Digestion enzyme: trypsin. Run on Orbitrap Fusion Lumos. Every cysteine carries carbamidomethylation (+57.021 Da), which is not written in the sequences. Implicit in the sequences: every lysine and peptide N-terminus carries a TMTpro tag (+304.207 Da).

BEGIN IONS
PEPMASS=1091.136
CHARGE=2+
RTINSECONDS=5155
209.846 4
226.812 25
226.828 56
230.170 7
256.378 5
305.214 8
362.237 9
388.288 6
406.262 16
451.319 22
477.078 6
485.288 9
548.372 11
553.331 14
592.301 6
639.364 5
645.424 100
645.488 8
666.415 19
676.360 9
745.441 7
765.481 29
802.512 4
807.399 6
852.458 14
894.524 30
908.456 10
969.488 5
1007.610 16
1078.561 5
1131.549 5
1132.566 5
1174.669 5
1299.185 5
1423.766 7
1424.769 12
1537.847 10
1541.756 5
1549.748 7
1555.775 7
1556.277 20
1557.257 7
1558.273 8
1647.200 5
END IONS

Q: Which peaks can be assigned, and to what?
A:
y1 451.32
y2 548.37
y3 645.42
y8 1174.67
b1 406.26
b2 553.33
b3 666.42
b4 765.48
b5 894.52
b6 1007.61
b10 1423.77
whole tag 305.21

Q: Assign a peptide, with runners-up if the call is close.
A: TFLVEIGTEELPPK (0.99)

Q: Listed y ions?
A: y1, y2, y3 and y8.

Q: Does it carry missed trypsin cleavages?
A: Zero.

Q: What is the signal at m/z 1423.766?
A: The ion b10 gives the peak at m/z 1423.766; it corresponds to the first 10 residues (TFLVEIGTEE), charge 1+.